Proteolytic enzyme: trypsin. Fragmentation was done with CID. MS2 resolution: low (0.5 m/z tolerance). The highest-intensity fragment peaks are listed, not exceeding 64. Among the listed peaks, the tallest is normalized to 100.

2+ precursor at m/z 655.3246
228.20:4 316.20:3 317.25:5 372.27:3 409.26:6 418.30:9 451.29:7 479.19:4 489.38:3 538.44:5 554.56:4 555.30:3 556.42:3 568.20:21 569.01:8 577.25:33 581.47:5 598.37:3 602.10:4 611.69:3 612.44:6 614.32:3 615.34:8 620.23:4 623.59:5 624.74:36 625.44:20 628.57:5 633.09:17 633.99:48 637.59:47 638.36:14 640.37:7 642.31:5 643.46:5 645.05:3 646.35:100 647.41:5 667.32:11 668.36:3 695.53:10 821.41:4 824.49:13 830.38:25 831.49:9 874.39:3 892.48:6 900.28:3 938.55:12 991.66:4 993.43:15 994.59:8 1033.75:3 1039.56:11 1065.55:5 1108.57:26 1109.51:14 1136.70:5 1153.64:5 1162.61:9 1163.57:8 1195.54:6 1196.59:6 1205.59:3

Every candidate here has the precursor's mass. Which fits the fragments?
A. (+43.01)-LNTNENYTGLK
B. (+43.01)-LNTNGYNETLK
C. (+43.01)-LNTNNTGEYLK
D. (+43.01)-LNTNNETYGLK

The peptide is (+43.01)-LNTNENYTGLK (A). Matched b and y ions: 14 for A, 7 for B, 7 for C and 11 for D.

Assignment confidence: probable, 90%
Matched peaks:
p-H2O++: 646.35
y10++: 577.25
b8: 993.43
y7: 824.49
y8: 938.55
y9: 1039.56
y6: 695.53
y4: 418.30
b8 iso1: 994.59
b5: 615.34
b7: 892.48
y3: 317.25
y10: 1153.64
y5: 581.47
b3: 372.27
b7-H2O: 874.39
b5-NH3: 598.37